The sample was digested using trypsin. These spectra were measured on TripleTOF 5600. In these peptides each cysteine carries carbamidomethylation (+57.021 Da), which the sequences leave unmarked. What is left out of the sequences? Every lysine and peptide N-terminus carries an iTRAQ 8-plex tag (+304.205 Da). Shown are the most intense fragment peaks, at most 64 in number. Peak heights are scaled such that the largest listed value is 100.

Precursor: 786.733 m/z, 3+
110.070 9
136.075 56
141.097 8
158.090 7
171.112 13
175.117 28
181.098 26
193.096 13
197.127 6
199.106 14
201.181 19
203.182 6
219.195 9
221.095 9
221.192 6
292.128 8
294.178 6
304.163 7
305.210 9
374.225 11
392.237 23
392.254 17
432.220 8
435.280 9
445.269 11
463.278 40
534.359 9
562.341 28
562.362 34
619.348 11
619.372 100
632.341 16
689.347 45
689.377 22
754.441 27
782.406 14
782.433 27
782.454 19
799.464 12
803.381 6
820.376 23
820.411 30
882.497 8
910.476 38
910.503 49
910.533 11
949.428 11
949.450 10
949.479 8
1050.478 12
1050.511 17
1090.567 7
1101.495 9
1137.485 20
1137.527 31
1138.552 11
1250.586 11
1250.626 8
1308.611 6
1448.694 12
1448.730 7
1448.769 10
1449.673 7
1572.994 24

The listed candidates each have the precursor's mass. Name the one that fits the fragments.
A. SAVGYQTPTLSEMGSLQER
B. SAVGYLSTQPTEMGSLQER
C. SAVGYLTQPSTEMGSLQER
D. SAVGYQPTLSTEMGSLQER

Candidate D: SAVGYQPTLSTEMGSLQER. Matched b and y ion counts: 14 for A, 12 for B, 13 for C and 16 for D.

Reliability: very strong
Fragment annotation: y1 (175.117) | y2 (304.163) | y3 (432.220) | y5 (632.341) | y6 (689.347) | y7 (820.411) | y8 (949.450) | y9 (1050.478) | y10 (1137.527) | y11 (1250.586) | y13 (1448.694) | b2 (463.278) | b3 (562.341) | b4 (619.372) | b5 (782.433) | b6 (910.503) | y1-17 (158.090) | y7-17 (803.381) | b2-18 (445.269) | b8-18 (1090.567) | a2 (435.280) | a3 (534.359) | a5 (754.441) | a6 (882.497) | AV internal (171.112) | PT-18 internal (181.098) | PT internal (199.106) | YQ internal (292.128) | Y immonium (136.075) | intact tag (305.210)